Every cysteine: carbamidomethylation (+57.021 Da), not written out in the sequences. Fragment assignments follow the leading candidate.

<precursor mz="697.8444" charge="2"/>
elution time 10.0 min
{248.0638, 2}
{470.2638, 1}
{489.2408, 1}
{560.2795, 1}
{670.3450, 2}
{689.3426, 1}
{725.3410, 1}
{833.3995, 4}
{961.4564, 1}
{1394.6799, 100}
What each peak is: no assignments
Candidate: unidentified

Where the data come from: Cleavage enzyme: trypsin.